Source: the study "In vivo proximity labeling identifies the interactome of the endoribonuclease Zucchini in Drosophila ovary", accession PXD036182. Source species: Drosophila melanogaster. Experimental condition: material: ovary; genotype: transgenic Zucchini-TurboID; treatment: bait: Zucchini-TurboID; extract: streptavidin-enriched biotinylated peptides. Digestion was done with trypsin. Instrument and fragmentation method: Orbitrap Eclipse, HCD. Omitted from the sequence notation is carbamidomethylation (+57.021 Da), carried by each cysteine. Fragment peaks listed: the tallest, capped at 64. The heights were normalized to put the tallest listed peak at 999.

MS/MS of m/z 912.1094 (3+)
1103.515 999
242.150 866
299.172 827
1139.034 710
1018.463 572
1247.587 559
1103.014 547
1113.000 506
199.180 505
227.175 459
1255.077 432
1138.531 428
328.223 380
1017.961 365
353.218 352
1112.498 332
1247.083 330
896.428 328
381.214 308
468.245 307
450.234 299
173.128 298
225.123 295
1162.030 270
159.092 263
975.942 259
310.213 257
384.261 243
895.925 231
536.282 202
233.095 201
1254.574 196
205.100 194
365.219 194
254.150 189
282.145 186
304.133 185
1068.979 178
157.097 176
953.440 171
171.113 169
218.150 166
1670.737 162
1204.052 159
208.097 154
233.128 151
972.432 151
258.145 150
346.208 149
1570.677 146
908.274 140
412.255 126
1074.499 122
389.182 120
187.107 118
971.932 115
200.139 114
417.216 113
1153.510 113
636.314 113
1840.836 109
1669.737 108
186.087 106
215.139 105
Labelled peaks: 199.180 -> a2 | 200.139 -> y2-H2O | 218.150 -> y2 | 227.175 -> b2 | 242.150 -> int. AGI | 304.133 -> int. TMA | 310.213 -> b3-H2O | 328.223 -> b3 | 365.219 -> y3 | 417.216 -> int. LTMA | 536.282 -> y5 | 895.925 -> y17(2+) | 896.428 -> y17(2+) 13C | 953.440 -> y18(2+) | 1017.961 -> y19(2+) | 1018.463 -> y19(2+) 13C | 1074.499 -> y20(2+) | 1103.014 -> y21(2+) | 1103.515 -> y21(2+) 13C | 1138.531 -> y22(2+) | 1139.034 -> y22(2+) 13C | 1204.052 -> y23(2+) | 1254.574 -> y24(2+) | 1255.077 -> y24(2+) 13C
Top candidate: LLTMAGIEDCYTSARGSTGTLGNFAK
How sure: 90%
Modifications: only the fixed ones | Monoisotopic mass: 2733.3102 Da | Matched intensity: 49% | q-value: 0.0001 | Protein: Small ribosomal subunit protein uS5 (RpS2, P31009) | Residues: 196-221 | Organism: Drosophila melanogaster | Measured neutral mass: 2733.306 Da